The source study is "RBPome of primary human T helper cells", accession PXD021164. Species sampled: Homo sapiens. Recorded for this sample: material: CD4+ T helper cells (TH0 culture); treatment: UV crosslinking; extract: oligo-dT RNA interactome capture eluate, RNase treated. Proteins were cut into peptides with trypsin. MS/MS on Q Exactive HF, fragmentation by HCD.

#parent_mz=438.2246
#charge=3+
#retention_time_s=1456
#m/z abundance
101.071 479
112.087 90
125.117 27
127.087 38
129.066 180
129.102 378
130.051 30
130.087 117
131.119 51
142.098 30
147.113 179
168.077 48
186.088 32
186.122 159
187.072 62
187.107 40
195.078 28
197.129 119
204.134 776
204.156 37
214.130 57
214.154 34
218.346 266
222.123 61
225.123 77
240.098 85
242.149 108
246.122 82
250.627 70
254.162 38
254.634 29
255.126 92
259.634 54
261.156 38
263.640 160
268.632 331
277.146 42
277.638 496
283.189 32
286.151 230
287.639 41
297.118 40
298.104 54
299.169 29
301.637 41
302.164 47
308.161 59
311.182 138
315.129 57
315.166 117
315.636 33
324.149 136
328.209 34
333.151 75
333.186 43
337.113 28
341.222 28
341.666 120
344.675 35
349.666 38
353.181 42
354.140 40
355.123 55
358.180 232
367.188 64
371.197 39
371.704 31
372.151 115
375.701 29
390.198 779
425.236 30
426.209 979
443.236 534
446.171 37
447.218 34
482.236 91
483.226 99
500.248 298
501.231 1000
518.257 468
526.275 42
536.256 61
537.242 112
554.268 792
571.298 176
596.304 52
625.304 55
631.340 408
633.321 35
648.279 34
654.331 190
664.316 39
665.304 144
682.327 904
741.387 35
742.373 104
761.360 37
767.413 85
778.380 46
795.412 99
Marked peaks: 101.07: imm(Q); 112.09: imm(R-NH3); 129.10: y1-H2O; 130.09: y1-NH3; 147.11: y1; 186.09: internal QG; 186.12: y2-H2O; 187.07: internal GE; 187.11: y2-NH3; 204.13: y2; 214.13: b1; 214.15: internal QL-CO; 242.15: internal QL; 250.63: y5-H2O(2+); 259.63: y5(2+); 268.63: b4-H2O(2+); 277.64: b4(2+); 283.19: a2; 297.12: internal QGE-H2O; 299.17: internal LQG; 311.18: b2; 315.13: internal QGE; 315.17: y3-H2O; 333.15: b5-NH3(2+); 341.67: b5(2+); 371.20: y7-H2O(2+); 372.15: internal DQQ; 390.20: y4; 426.21: b3; 482.24: b8-NH3(2+); 500.25: y5-H2O; 501.23: y5-NH3; 518.26: y5; 526.28: a4; 536.26: b4-H2O; 537.24: b4-NH3; 554.27: b4; 631.34: y6; 654.33: a5; 664.32: b5-H2O; 665.30: b5-NH3; 682.33: b5; 741.39: y7-H2O; 742.37: y7-NH3; 767.41: a6; 778.38: b6-NH3; 795.41: b6
Peptide: (+57.02)-RPDQQLQGEGK
Match probability: 0.85
Could also be: none of these [0.15]
Modifications: carbamidomethylation on the N-terminus | Chemical formula: C53H89N19O20 | Precursor mass error: -0.9 ppm | Share of listed intensity explained: 73% | Backbone bonds with an ion: 9 of 10 | Protein's organism: Homo sapiens | Order not fixed by the main ion series: G8-E9